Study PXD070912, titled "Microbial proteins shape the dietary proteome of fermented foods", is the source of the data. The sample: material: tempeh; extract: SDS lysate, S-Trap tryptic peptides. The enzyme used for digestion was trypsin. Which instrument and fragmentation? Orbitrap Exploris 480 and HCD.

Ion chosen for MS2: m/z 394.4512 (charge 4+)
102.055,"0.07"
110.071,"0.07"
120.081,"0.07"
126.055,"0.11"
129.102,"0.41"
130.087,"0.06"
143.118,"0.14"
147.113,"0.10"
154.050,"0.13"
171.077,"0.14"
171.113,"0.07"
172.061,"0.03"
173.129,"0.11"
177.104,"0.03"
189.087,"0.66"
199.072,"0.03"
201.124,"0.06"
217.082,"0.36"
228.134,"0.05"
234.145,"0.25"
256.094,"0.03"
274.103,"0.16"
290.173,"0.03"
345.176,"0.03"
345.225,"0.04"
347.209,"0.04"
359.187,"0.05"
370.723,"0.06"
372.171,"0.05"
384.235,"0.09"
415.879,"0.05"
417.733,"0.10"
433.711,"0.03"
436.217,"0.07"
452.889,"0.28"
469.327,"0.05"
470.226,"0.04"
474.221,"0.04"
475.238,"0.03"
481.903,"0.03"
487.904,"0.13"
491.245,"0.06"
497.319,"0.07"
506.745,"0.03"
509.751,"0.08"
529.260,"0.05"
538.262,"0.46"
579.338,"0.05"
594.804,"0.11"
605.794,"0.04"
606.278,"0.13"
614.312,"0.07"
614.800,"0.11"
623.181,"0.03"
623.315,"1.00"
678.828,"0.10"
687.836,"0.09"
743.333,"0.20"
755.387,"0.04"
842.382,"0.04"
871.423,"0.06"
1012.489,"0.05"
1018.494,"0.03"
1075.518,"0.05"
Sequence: LSEGLGFKHDQESK
Reliability: near certain
Formula: C68H107N19O24
Calculated mass: 1573.7736 Da
Error: +1.3 ppm
Explained intensity: 77%
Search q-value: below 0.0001
Observed mass: 1573.776 Da
Order not shown by the fragments: Q11-E12
Ions assigned:
147.11	y1
234.15	y2
491.25	y4
606.28	y5
743.33	y6
372.17	y6²⁺
871.42	y7
436.22	y7²⁺
1018.49	y8
509.75	y8²⁺
1075.52	y9
538.26	y9²⁺
594.80	y10²⁺
623.32	y11²⁺
415.88	y11³⁺
687.84	y12²⁺
487.90	y13³⁺
201.12	b2
129.10	y1-H2O
130.09	y1-NH3
345.18	y3-H2O
474.22	y4-NH3
529.26	y9-H2O²⁺
614.31	y11-H2O²⁺
614.80	y11-NH3²⁺
678.83	y12-H2O²⁺
173.13	a2
143.12	GL-CO internal
171.11	GL internal
189.09	SE-CO internal
199.07	SE-H2O internal
217.08	SE internal
228.13	GLG internal
256.09	SEG-H2O internal
274.10	SEG internal
102.06	imm. E
110.07	imm. H
120.08	imm. F
Further peaks fit a co-eluting peptide: RGVAIKDPSAPHGLR (4+), giving y3 345.23, b4 384.24, b5 497.32, y5 579.34